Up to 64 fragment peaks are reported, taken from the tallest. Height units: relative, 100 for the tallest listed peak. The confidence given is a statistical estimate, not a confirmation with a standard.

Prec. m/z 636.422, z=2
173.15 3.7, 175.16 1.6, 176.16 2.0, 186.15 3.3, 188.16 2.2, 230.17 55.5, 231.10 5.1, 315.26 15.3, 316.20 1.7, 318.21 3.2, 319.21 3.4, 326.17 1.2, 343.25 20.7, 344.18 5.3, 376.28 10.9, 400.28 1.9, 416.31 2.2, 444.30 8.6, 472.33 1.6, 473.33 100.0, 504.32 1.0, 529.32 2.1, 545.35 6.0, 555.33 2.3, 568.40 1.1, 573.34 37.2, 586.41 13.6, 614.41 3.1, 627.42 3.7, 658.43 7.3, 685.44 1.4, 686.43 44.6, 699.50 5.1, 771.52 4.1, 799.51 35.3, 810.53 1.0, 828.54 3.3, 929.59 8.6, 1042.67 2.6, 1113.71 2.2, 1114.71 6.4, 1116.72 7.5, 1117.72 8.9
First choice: (+229.16)-LTEIIPK(+229.16)
How sure: almost certain, 99%
Mods: a TMT 6/10/11-plex tag on the N-terminus and a TMT 6/10/11-plex tag on K7 | Chemical formula: C54[13C]8H108N10[15N]2O15 | Calculated mass: 1270.8266 Da | Share of listed intensity explained: 87% | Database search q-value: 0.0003 | Source protein: Integrin beta (Itgb2, A0A9K3Y824) | Residues: 333-339 | Taxon: Rattus norvegicus | Neutral mass: 1270.829 Da
Peak labels:
y2	473.33
intact tag	230.17
b4	686.43
b3	573.34
b5	799.51
b1	343.25
a1	315.26
y3	586.41
y1	376.28
b2	444.30
y6	929.59
a4	658.43
a3	545.35
int(TEI)	344.18
y4	699.50
int(TE)	231.10
a5	771.52
p-H2O 2+	627.42
y5	828.54
b3-H2O	555.33
a2	416.31
int(TEI-H2O)	326.17
y3-H2O	568.40
y5-H2O	810.53

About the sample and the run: Biological source: Rattus norvegicus. The peptides result from digestion with trypsin. Spectra were recorded on Q Exactive using HCD fragmentation.